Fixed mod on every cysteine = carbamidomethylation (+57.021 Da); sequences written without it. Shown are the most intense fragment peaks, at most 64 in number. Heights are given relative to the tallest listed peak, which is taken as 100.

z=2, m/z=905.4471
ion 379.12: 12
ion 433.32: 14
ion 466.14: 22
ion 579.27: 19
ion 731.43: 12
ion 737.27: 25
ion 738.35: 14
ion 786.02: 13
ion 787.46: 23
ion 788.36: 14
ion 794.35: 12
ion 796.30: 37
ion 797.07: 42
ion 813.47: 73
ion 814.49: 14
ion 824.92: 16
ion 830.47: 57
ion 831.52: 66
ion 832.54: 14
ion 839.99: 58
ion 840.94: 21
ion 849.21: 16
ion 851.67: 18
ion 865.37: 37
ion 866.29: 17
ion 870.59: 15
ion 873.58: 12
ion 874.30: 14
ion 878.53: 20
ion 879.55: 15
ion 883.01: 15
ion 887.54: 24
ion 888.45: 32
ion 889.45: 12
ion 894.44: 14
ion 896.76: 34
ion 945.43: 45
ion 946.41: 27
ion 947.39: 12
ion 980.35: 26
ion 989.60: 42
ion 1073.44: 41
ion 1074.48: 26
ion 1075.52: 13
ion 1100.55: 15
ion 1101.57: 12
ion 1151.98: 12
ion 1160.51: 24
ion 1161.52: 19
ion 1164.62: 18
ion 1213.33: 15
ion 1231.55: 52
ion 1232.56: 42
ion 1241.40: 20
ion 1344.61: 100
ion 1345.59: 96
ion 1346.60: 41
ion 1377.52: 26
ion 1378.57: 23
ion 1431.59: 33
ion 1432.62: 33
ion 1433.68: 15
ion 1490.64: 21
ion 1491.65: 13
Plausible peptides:
- YRLPSNVDQSALSCSL [0.99]
Molecular formula: C76H124N22O27S
Theoretical neutral mass: 1808.8727 Da
Precursor error: +3.8 ppm
Matched intensity: 58%
Backbone bonds with an ion: 12 of 15
Protein match: Alpha-crystallin A chain (CRYAA, P02489)
Location: 118-133
Species: Homo sapiens
Cleavage: one end was not made by the enzyme
Matched peaks:
379.12 → y3
466.14 → y4
579.27 → y5
737.27 → y7
865.37 → y8
980.35 → y9
1377.52 → y13
1490.64 → y14
433.32 → b3
731.43 → b6
830.47 → b7
945.43 → b8
1073.44 → b9
1160.51 → b10
1231.55 → b11
1344.61 → b12
1431.59 → b13
796.30 → b14^2+
839.99 → b15^2+
896.76 → precursor-H2O^2+
738.35 → y7 iso1
866.29 → y8 iso1
946.41 → b8 iso1
1074.48 → b9 iso1
1161.52 → b10 iso1
1232.56 → b11 iso1
1345.59 → b12 iso1
1378.57 → y13 iso1
1432.62 → b13 iso1
1491.65 → y14 iso1

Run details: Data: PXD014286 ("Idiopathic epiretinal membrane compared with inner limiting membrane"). The sample originates from Homo sapiens. Sample details: material: epiretinal membrane; clinical group: idiopathic epiretinal membrane. Enzyme used for proteolysis: trypsin. Acquisition: CID on Orbitrap Fusion. Fragments were measured at unit resolution, so match them within 0.5 m/z.